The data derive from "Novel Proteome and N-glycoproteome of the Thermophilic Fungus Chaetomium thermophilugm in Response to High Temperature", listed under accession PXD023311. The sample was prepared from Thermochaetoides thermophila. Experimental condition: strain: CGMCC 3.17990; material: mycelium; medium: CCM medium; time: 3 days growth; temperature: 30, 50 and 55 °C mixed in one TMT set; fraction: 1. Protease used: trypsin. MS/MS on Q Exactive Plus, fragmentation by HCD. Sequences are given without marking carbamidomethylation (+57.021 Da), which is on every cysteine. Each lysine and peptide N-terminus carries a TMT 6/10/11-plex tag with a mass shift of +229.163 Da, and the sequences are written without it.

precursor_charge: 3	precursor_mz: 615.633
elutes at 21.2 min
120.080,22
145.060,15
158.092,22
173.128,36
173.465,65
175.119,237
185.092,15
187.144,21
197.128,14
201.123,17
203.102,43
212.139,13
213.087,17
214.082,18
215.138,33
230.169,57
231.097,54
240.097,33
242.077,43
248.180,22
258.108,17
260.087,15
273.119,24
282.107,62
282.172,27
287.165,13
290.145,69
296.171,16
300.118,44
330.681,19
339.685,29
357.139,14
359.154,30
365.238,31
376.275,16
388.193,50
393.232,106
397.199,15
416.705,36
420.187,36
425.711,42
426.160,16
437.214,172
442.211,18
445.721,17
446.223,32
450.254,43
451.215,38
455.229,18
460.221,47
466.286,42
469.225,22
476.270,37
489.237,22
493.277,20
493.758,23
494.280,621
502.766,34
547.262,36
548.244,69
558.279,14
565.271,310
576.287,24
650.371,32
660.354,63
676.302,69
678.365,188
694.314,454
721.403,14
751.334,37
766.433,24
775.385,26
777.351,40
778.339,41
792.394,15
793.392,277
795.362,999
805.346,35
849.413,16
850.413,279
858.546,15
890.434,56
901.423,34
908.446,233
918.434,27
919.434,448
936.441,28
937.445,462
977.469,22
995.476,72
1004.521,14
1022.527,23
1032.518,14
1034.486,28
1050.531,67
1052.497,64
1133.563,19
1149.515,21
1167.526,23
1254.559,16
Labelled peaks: 175.119 y1+, 290.145 y2+, 437.214 y3+, 565.271 y4+, 694.314 y5+, 795.362 y6+, 908.446 y7+, 995.476 y8+, 1052.497 y9+, 1167.526 y10+, 1254.559 y11+, 676.302 y12++, 393.232 b1+, 494.280 b2+, 678.365 b4+, 793.392 b5+, 850.413 b6+, 937.445 b7+, 1050.531 b8+, 158.092 y1-NH3+, 273.119 y2-NH3+, 420.187 y3-NH3+, 547.262 y4-H2O+, 548.244 y4-NH3+, 777.351 y6-H2O+, 778.339 y6-NH3+, 890.434 y7-H2O+, 445.721 y7-H2O++, 977.469 y8-H2O+, 489.237 y8-H2O++, 1034.486 y9-H2O+, 1149.515 y10-H2O+, 476.270 b2-H2O+, 660.354 b4-H2O+, 775.385 b5-H2O+, 919.434 b7-H2O+, 1032.518 b8-H2O+, 1133.563 b9-H2O+, 365.238 a1+, 466.286 a2+, 650.371 a4+, 1022.527 a8+, 145.060 GS internal, 173.128 SL-CO internal, 185.092 PS internal, 187.144 LT-CO internal, 197.128 LT-H2O internal, 201.123 SL internal, 203.102 TE-CO internal, 213.087 TE-H2O internal, 215.138 LT internal, 231.097 TE internal, 240.097 EQ-H2O internal, 242.077 SDG-H2O internal, 258.108 EQ internal, 260.087 SDG internal, 282.107 PSD-H2O internal, 300.118 PSD internal, 357.139 PSDG internal, 359.154 TEQ internal, 120.080 imm(F), 230.169 whole tag
Possible identities: {"YTPSDGSLTEQFDR": 0.99}
Modified residues: only the fixed ones | Calculated monoisotopic mass: 1843.8791 Da | Explained intensity: 87% | Cleavages seen: 13 of 13 | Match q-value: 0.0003 | Protein: Glucoamylase (CTHT_0002240, G0RZA2) | Species: Chaetomium thermophilum | Precursor neutral mass: 1843.877 Da